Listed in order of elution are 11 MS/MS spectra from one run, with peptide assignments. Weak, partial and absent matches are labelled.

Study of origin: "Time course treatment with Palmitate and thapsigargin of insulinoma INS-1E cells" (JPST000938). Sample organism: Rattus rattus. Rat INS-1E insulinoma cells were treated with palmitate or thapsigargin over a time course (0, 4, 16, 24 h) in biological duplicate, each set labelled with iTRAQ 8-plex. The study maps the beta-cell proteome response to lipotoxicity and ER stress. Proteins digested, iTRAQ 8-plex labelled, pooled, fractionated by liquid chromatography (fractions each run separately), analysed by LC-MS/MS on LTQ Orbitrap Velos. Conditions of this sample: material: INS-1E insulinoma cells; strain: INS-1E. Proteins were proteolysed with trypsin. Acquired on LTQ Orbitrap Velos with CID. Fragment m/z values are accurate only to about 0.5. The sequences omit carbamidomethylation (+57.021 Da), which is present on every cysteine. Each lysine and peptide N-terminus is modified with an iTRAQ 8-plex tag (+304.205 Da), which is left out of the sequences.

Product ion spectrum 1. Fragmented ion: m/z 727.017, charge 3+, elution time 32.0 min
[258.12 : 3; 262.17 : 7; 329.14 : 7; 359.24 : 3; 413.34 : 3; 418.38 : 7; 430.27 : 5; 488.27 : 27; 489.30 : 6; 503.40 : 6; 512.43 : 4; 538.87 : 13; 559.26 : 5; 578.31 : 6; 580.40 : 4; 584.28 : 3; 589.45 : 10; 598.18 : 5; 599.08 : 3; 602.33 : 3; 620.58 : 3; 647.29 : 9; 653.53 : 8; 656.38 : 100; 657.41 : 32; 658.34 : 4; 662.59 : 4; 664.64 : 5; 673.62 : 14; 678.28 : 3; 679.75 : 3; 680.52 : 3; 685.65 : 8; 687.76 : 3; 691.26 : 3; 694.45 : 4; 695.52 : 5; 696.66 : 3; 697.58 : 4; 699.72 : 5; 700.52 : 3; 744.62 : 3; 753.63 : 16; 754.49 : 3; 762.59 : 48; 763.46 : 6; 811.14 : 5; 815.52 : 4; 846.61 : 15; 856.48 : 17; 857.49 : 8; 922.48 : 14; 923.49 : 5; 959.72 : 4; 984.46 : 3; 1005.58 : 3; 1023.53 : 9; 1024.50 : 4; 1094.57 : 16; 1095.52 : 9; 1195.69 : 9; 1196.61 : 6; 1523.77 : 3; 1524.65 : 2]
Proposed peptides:
  LCCP[Oxidation]ATATQEAPAPESR [0.75]
  other [0.25]
Measured neutral mass: 2178.029 Da
Labelled peaks: 262.17 [y2], 418.38 [b1], 488.27 [y4], 489.30 [y4 isotope], 559.26 [y5], 578.31 [b2], 589.45 [b8-H2O++], 656.38 [y6], 657.41 [y6 isotope], 662.59 [b9++], 753.63 [b11-H2O++], 762.59 [b11++], 811.14 [b12++], 846.61 [b13++], 856.48 [y8], 857.49 [y8 isotope], 922.48 [b5], 923.49 [b5 isotope], 959.72 [b15++], 984.46 [y9], 1005.58 [b6-H2O], 1023.53 [b6], 1024.50 [b6 isotope], 1094.57 [b7], 1095.52 [b7 isotope], 1195.69 [b8], 1196.61 [b8 isotope], 1523.77 [b11], 1524.65 [b11 isotope]

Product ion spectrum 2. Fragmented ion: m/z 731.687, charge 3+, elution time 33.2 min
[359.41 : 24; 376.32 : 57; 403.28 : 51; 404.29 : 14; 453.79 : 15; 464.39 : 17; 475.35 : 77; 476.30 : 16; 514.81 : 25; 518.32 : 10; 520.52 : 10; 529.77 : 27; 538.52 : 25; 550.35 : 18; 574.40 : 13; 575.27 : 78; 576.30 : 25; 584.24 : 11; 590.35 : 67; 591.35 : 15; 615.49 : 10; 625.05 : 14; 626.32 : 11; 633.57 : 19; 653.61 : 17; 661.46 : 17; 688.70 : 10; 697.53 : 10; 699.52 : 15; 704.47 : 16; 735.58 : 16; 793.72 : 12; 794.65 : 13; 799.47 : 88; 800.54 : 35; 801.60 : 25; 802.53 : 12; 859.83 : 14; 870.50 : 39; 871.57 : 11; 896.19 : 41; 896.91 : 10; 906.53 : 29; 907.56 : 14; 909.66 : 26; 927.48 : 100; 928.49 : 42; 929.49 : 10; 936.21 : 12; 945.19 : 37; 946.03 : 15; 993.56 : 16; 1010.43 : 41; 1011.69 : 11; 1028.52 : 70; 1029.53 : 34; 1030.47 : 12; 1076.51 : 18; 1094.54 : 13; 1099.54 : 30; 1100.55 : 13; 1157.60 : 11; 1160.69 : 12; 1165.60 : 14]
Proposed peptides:
  AVDQ[Deamidated]WSTATGASHGDVER isolated at M+1 [0.90]
PTMs: deamidation on Q4
Molecular formula: C85[13C]7H142N27[15N]O34
Monoisotopic mass: 2191.0448 Da
Matched intensity: 62%
Measured neutral mass: 2192.039 Da (M+1 peak)
Labelled peaks: 376.32 [b1], 403.28 [y3], 404.29 [y3 isotope], 464.39 [y9++], 475.35 [b2], 476.30 [b2 isotope], 514.81 [y10++], 518.32 [y4], 550.35 [y11++], 575.27 [y5], 576.30 [y5 isotope], 590.35 [b3], 591.35 [b3 isotope], 633.57 [b9++], 697.53 [b11++], 799.47 [y7], 800.54 [y7 isotope], 870.50 [y8], 871.57 [y8 isotope], 927.48 [y9], 928.49 [y9 isotope], 945.19 [b16++], 1028.52 [y10], 1029.53 [y10 isotope], 1076.51 [b7-NH3], 1099.54 [y11], 1100.55 [y11 isotope]

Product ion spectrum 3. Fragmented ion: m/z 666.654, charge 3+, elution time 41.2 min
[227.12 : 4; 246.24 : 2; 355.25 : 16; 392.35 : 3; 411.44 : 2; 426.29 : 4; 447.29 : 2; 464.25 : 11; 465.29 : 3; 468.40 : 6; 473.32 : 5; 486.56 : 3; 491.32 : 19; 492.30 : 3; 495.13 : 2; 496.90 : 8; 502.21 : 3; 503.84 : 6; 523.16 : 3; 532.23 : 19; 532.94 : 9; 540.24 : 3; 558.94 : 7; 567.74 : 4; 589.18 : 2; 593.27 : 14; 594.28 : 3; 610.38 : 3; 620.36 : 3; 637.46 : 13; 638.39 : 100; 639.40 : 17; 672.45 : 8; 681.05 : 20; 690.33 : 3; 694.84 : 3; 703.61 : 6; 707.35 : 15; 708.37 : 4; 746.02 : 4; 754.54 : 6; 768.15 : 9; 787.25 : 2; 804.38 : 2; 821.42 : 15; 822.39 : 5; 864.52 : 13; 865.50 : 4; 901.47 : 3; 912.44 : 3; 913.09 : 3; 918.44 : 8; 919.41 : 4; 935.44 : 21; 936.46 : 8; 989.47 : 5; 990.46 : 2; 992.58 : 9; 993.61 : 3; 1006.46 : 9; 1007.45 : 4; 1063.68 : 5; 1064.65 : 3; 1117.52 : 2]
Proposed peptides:
  SVFPEQANNNEW[Dioxidation]AR [0.90]
PTMs: dioxidation on W12
Molecular formula: C79[13C]7H128N25[15N]O29
Monoisotopic mass: 1996.9546 Da
Matched intensity: 82%
Measured neutral mass: 1996.940 Da
Labelled peaks: 246.24 [y2], 392.35 [b1], 464.25 [y3], 465.29 [y3 isotope], 468.40 [y7++], 473.32 [b2-H2O], 491.32 [b2], 492.30 [b2 isotope], 496.90 [b6++], 503.84 [y8++], 532.23 [b7++], 567.74 [y9++], 593.27 [y4], 594.28 [y4 isotope], 610.38 [a3], 620.36 [b3-H2O], 637.46 [b9-H2O++], 638.39 [b3], 639.40 [b3 isotope], 681.05 [y11++], 690.33 [y5-NH3], 707.35 [y5], 708.37 [y5 isotope], 754.54 [y12++], 768.15 [b11++], 821.42 [y6], 822.39 [y6 isotope], 864.52 [b5], 865.50 [b5 isotope], 912.44 [b13++], 918.44 [y7-NH3], 919.41 [y7-NH3 isotope], 935.44 [y7], 936.46 [y7 isotope], 989.47 [y8-NH3], 990.46 [y8-NH3 isotope], 992.58 [b6], 993.61 [b6 isotope], 1006.46 [y8], 1007.45 [y8 isotope], 1063.68 [b7], 1064.65 [b7 isotope], 1117.52 [y9-NH3]

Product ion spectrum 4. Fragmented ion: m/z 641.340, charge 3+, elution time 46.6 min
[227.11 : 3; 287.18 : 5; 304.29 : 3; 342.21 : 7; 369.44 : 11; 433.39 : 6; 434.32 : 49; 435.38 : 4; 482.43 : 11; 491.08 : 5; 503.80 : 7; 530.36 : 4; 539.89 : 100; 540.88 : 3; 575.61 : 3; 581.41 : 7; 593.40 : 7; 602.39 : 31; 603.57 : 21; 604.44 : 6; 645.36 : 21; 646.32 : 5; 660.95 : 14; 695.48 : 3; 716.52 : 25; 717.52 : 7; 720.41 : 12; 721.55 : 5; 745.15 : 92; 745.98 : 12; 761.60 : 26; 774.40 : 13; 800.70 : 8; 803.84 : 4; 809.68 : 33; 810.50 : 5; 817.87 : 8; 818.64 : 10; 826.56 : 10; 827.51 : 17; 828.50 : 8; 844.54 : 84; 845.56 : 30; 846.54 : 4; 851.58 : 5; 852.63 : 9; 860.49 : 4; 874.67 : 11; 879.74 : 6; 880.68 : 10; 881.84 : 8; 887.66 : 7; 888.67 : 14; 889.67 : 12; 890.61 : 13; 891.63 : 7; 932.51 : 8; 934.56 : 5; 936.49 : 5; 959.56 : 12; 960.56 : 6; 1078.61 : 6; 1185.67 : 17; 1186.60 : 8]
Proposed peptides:
  EFRPEDQPW[Dioxidation]LLR [0.85]
  other [0.15]
PTMs: dioxidation on W9
Molecular formula: C80[13C]7H132N23[15N]O25
Monoisotopic mass: 1921.0001 Da
Matched intensity: 63%
Measured neutral mass: 1920.998 Da
Labelled peaks: 369.44 [b3++], 434.32 [b1], 435.38 [b1 isotope], 482.43 [b5++], 539.89 [b6++], 581.41 [b2], 593.40 [y9++], 602.39 [y4-NH3], 716.52 [y5], 717.52 [y5 isotope], 720.41 [b3-NH3], 721.55 [b3-NH3 isotope], 745.15 [y11++], 761.60 [b9++], 827.51 [y6-NH3], 828.50 [y6-NH3 isotope], 844.54 [y6], 845.56 [y6 isotope], 874.67 [b11++], 959.56 [y7], 960.56 [y7 isotope], 1078.61 [b6], 1185.67 [y9], 1186.60 [y9 isotope]

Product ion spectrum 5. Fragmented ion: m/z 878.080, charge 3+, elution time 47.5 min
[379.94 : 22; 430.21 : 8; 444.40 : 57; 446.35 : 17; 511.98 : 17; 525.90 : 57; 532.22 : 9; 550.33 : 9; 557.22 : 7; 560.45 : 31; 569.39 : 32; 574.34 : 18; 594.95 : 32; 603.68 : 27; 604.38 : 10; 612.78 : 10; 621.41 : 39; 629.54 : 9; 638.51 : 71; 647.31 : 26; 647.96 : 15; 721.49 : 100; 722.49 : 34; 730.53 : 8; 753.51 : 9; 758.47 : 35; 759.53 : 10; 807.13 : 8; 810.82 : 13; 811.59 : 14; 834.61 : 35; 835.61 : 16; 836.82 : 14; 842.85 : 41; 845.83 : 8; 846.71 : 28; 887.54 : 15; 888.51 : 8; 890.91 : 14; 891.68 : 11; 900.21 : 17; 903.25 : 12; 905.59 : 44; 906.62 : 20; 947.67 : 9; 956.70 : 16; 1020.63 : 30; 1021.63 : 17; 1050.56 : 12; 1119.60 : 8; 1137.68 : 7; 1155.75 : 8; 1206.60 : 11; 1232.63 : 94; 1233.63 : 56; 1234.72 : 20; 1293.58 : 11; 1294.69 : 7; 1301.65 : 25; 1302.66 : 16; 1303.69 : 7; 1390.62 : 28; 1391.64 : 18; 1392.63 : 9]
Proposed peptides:
  SGTAHEYSSCP[Oxidation]DDAIFQSLAR [0.65]
  other [0.35]
Measured neutral mass: 2631.218 Da
Labelled peaks: 379.94 [b5++], 444.40 [b6++], 446.35 [y4], 525.90 [b7++], 550.33 [b3], 557.22 [y5-NH3], 569.39 [b8++], 574.34 [y5], 612.78 [b9++], 621.41 [b4], 721.49 [y6], 722.49 [y6 isotope], 730.53 [a5], 758.47 [b5], 759.53 [b5 isotope], 807.13 [b12++], 834.61 [y7], 835.61 [y7 isotope], 887.54 [b6], 890.91 [b14-H2O++], 900.21 [b14++], 905.59 [y8], 906.62 [y8 isotope], 947.67 [b15-H2O++], 956.70 [b15++], 1020.63 [y9], 1021.63 [y9 isotope], 1050.56 [b7], 1119.60 [b8-H2O], 1206.60 [b9-H2O]

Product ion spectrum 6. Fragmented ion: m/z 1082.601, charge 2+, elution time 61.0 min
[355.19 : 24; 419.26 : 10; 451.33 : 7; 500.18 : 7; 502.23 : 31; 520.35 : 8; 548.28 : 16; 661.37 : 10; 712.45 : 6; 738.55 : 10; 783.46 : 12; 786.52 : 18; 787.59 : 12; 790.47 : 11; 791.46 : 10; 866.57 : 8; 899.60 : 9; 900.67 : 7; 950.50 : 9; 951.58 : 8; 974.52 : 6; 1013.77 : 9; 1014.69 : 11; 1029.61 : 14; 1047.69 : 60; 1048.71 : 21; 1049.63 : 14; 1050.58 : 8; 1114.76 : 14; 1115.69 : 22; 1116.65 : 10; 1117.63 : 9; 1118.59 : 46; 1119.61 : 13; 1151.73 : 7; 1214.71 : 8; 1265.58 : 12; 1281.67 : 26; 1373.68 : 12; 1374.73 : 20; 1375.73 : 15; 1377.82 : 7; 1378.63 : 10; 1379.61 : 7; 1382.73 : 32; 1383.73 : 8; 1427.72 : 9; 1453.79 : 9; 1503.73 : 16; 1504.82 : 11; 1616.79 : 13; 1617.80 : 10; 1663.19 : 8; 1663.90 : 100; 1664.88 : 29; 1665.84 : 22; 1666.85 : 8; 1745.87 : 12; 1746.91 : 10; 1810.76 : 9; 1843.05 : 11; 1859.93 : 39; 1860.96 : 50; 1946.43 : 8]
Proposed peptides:
  NELECVTN[Deamidated]ISLANIIR [0.80]
  other [0.20]
Measured neutral mass: 2163.187 Da
Labelled peaks: 419.26 [b1], 520.35 [a2], 548.28 [b2], 661.37 [b3], 786.52 [y7], 790.47 [b4], 899.60 [y8], 950.50 [b5], 1014.69 [y9], 1115.69 [y10], 1116.65 [y10 isotope], 1214.71 [y11], 1265.58 [b8], 1374.73 [y12], 1375.73 [y12 isotope], 1378.63 [b9], 1379.61 [b9 isotope], 1503.73 [y13], 1504.82 [y13 isotope], 1616.79 [y14], 1617.80 [y14 isotope], 1745.87 [y15], 1746.91 [y15 isotope], 1859.93 [b14-NH3], 1860.96 [b14-NH3 isotope]

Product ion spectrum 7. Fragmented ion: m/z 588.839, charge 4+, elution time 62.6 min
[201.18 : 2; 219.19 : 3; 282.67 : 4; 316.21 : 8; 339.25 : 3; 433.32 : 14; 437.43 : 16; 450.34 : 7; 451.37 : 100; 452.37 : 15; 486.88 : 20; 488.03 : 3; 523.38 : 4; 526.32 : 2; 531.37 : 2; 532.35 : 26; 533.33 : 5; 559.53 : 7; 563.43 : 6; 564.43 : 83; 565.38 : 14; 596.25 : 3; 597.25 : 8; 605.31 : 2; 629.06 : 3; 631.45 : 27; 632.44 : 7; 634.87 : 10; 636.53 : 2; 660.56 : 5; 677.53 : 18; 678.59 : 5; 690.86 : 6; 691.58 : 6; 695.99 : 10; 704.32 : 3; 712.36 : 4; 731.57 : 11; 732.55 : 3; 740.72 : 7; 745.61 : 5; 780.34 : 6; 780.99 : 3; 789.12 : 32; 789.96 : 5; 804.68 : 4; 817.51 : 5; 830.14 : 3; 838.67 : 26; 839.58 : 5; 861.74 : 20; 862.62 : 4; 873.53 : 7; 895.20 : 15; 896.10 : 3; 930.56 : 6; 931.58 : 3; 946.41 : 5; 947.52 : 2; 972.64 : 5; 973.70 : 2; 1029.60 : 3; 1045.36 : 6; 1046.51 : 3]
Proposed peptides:
  QVVNQVW[Dioxidation]EAADVLIK [0.85]
  other [0.15]
PTMs: dioxidation on W7
Molecular formula: C92[13C]14H174N26[15N]2O31
Monoisotopic mass: 2351.3310 Da
Matched intensity: 74%
Measured neutral mass: 2351.327 Da
Labelled peaks: 433.32 [b1], 437.43 [b5++ or y5-H2O++], 451.37 [y1], 452.37 [y1 isotope], 486.88 [b6++], 532.35 [b2], 533.33 [b2 isotope], 564.43 [y2], 565.38 [y2 isotope], 631.45 [b3], 632.44 [b3 isotope], 677.53 [y3], 678.59 [y3 isotope], 695.99 [b9++], 731.57 [b10++ or y10-H2O++], 745.61 [b4], 789.12 [b11++], 804.68 [y11++], 838.67 [b12++], 861.74 [y12++], 873.53 [b5], 895.20 [b13++], 972.64 [b6], 973.70 [b6 isotope]

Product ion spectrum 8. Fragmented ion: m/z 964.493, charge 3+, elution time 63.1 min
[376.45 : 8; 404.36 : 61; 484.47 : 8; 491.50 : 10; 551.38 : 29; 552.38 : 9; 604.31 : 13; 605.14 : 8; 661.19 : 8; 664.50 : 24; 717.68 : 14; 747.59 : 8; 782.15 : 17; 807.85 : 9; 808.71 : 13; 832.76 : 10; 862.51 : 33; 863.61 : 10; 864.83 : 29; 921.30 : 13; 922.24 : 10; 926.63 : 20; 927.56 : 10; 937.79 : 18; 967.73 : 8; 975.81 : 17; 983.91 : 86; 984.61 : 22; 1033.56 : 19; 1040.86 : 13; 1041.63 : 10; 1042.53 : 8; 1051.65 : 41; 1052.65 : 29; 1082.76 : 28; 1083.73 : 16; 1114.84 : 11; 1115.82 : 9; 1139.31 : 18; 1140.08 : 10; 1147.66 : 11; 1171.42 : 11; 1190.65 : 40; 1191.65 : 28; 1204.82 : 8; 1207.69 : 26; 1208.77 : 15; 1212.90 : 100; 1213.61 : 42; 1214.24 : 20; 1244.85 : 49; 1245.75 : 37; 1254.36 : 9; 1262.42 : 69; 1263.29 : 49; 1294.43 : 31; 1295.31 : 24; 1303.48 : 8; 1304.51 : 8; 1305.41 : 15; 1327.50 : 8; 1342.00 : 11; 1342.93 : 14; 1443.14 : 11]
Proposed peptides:
  VFIM[Oxidation]DNCEELIPEYLNFIRGV [0.99]
PTMs: oxidation on M4
Molecular formula: C124[13C]7H203N30[15N]O38S2
Monoisotopic mass: 2890.4552 Da
Matched intensity: 30%
Measured neutral mass: 2890.457 Da
Labelled peaks: 376.45 [a1], 404.36 [b1], 491.50 [y8++], 551.38 [b2], 552.38 [b2 isotope], 604.31 [y10++], 661.19 [y11++], 664.50 [b3], 717.68 [y12++], 782.15 [y13++], 926.63 [y15++ or b5], 983.91 [y16++], 1114.84 [y18++], 1171.42 [y19++], 1207.69 [y10], 1208.77 [y10 isotope], 1244.85 [y20++]

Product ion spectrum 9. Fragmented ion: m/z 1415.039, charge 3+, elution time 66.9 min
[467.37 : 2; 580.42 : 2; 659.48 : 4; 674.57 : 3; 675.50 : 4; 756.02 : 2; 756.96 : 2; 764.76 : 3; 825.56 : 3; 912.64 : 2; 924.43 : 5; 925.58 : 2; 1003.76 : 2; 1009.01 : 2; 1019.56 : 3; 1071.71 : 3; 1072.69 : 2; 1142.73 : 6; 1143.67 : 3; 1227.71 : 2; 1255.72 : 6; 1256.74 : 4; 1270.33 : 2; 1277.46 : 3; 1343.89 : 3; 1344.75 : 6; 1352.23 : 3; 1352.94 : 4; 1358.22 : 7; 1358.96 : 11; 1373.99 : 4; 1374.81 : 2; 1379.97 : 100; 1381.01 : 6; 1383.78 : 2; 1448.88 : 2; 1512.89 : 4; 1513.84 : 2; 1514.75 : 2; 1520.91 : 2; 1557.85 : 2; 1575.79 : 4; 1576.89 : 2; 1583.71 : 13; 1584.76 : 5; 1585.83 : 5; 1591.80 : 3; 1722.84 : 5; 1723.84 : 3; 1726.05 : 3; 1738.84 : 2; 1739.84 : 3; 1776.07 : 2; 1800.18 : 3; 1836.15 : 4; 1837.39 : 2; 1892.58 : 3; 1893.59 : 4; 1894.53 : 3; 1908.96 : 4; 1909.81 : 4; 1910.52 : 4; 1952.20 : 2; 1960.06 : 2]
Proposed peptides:
  FQSSAVM[Oxidation]ALQEACESYLVGLFEDTNLCAIH[Oxidation]AK [0.65]
  other [0.35]
Measured neutral mass: 4242.095 Da
Labelled peaks: 580.42 [b2], 674.57 [y9++], 675.50 [y3], 825.56 [b5], 924.43 [b6], 925.58 [b6 isotope], 1019.56 [y6], 1071.71 [b7], 1072.69 [b7 isotope], 1255.72 [b9], 1256.74 [b9 isotope], 1383.78 [b10], 1448.88 [b23++], 1512.89 [b11], 1513.84 [b11 isotope], 1583.71 [b12], 1584.76 [b12 isotope], 1591.80 [y11], 1738.84 [y12], 1908.96 [y14], 1909.81 [y14 isotope], 1960.06 [b15]

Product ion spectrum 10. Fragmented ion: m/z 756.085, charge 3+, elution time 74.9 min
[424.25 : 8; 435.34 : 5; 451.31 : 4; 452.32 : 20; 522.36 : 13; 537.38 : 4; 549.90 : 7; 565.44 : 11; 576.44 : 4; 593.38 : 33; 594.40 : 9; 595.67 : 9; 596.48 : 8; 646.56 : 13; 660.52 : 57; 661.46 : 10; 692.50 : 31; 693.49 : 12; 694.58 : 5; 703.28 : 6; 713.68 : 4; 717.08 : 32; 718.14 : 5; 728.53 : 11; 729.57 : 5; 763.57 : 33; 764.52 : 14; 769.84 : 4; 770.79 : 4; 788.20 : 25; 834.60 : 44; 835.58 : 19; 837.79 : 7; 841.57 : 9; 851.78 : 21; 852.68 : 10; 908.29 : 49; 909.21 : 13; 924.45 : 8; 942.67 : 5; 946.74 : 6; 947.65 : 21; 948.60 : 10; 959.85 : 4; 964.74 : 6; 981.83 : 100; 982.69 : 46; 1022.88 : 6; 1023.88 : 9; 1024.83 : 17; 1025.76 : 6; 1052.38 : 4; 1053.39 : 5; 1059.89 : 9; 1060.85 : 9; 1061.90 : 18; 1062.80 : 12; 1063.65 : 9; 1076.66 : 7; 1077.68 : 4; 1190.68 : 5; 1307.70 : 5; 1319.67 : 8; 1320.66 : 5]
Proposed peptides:
  FIYITPEELAAVASFIR plus a sodium ion in place of a proton (+21.982 Da), site not determined [0.90]
Measured neutral mass: 2265.233 Da
Labelled peaks: 435.34 [y3], 452.32 [b1], 522.36 [y4], 537.38 [a2], 565.44 [b2], 576.44 [y5-NH3], 593.38 [y5], 594.40 [y5 isotope], 660.52 [b8++], 692.50 [y6], 693.49 [y6 isotope], 713.68 [y13++], 717.08 [b9++], 728.53 [b3], 729.57 [b3 isotope], 763.57 [y7], 764.52 [y7 isotope], 788.20 [b11++], 834.60 [y8], 835.58 [y8 isotope], 841.57 [b4], 851.78 [y15++], 908.29 [y16++], 942.67 [b5], 947.65 [y9], 948.60 [y9 isotope], 1076.66 [y10], 1077.68 [y10 isotope], 1190.68 [b7], 1307.70 [y12-NH3], 1319.67 [b8], 1320.66 [b8 isotope]

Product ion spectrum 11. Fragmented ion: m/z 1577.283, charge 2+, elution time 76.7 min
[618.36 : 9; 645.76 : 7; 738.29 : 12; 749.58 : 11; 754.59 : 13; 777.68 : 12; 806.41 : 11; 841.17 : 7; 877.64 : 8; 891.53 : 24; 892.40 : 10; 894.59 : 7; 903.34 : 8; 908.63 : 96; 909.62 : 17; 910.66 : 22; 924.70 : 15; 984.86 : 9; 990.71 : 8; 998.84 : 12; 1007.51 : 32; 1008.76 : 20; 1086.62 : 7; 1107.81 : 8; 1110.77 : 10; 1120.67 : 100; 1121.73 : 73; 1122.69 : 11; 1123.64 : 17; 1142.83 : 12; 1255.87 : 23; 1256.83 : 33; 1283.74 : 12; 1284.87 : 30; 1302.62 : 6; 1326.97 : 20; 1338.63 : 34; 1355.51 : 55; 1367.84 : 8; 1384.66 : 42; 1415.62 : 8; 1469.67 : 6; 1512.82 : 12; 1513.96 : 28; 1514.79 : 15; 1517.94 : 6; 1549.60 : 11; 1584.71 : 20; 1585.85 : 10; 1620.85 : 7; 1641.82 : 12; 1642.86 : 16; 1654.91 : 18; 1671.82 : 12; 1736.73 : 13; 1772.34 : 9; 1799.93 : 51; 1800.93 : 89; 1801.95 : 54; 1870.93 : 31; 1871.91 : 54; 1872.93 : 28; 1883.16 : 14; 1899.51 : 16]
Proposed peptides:
  FQSSAVM[Oxidation]ALQEASEAYLVGLFEDTNL [0.90]
PTMs: oxidation on M7
Molecular formula: C133[13C]7H217N32[15N]O47S
Monoisotopic mass: 3152.5531 Da
Matched intensity: 40%
Measured neutral mass: 3152.551 Da
Labelled peaks: 738.29 [y6], 754.59 [b4], 891.53 [y8-NH3], 892.40 [y8-NH3 isotope], 908.63 [y8], 909.62 [y8 isotope], 924.70 [b6], 1007.51 [y9], 1120.67 [y10], 1121.73 [y10 isotope], 1142.83 [b8], 1255.87 [b9], 1283.74 [y11], 1512.82 [b11], 1641.82 [y15], 1642.86 [a13], 1799.93 [b14], 1870.93 [b15]